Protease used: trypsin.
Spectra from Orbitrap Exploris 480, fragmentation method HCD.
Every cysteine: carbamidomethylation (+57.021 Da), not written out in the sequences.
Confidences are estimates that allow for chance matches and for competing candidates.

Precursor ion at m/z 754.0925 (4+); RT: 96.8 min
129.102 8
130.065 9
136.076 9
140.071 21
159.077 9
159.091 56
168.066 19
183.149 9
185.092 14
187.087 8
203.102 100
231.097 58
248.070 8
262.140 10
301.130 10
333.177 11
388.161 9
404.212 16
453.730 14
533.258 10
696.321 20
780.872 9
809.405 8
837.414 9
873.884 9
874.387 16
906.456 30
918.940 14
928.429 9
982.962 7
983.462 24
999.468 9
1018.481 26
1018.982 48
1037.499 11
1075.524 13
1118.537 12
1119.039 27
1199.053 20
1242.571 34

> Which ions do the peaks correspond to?
262.140 is y2, 333.177 is y3, 404.212 is y4, 533.258 is y5, 696.321 is y6, 809.405 is y7, 906.456 is y8, 453.730 is y8 2+, 1037.499 is y9, 982.962 is y16 2+, 1018.481 is y17 2+, 1118.537 is y19 2+, 928.429 is y24 3+, 231.097 is b2, 874.387 is b15 2+, 129.102 is y1-H2O, 203.102 is a2, 248.070 is internal SC, 301.130 is internal GGW, 388.161 is internal GGWS, 136.076 is imm(Y), 159.091 is imm(W), 1018.982 is y17 2+ isotope, 1119.039 is y19 2+ isotope

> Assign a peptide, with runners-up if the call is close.
TEGGWSCSLAEYIRHNDMPIYEAADK - almost certain, 99%